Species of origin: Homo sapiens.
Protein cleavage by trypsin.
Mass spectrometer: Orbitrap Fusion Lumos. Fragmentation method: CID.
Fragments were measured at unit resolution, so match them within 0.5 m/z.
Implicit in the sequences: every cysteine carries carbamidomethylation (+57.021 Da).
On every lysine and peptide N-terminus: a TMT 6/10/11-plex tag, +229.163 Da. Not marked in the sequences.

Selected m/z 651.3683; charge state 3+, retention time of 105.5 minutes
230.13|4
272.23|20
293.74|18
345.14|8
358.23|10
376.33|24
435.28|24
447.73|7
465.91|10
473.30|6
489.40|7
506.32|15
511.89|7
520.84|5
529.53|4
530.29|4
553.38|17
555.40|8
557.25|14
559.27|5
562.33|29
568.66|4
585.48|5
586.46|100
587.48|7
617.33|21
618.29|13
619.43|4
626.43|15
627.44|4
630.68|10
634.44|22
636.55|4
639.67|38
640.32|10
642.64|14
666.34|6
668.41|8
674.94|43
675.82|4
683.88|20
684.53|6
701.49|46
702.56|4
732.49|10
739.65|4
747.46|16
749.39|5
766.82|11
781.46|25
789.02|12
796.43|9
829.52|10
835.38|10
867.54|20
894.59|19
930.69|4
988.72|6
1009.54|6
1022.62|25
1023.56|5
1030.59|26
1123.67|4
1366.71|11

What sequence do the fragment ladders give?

With a charge of 3+, the precursor at m/z 651.3683 amounts to 1951.083 Da as a neutral molecule.

y series, reading in from the C-terminus, initial value water plus a proton (19.018):
y1 376.33: +357.31 = K(+229.16)
y2 489.40: +113.07 = L/I
y3 586.46: +97.06 = P
y4 701.49: +115.03 = D
y5 829.52: +128.03 = Q
y6 930.69: +101.17 = T
How far from the last y ion to MH+? 1021.40 = a gap, left open

b ladder, read from the N-terminal end, beginning with a proton (1.007):
b1 358.23: +357.22 = Q with the terminal +229.16
b(n) 781.46: +423.23 = a gap, left open
b(n) 894.59: +113.13 = L/I
b(n) 1022.62: +128.03 = Q
b(n) 1123.67: +101.05 = T
b(n) 1366.71: +243.04 = possibly D + Q, or E + N, or G + W, or R + S
The gap from the last b ion to the whole peptide (MH+, less water) is 567.37, which corresponds to a gap, left open

That gives Q[423.23]LQTQDPLK; these steps do not settle the rest. Mass does not tell L from I, so L stands for either.

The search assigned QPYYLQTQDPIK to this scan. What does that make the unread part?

- PYY: calculated 423.179, observed 423.23
Calculated mass 1951.082 Da; observed 1951.083 Da.

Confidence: confident
Peak identities: 586.46 y3, 701.49 y4, 674.94 b9-18^2, 562.33 b7^2, 1022.62 b6, 781.46 b4, 376.33 y1, 617.33 b8-18^2, 683.88 b9^2, 894.59 b5, 293.74 y3^2, 553.38 b7-18^2, 626.43 b8^2, 789.02 b11^2 or y11-18^2, 1366.71 b9, 358.23 b1, 732.49 b10^2, 829.52 y5, 465.91 y6^2, 511.89 b6^2, 587.48 y3 M+1, 489.40 y2, 749.39 y10^2, 1023.56 b6 M+1, 520.84 y7-18^2, 930.69 y6, 1123.67 b7, 702.56 y4 M+1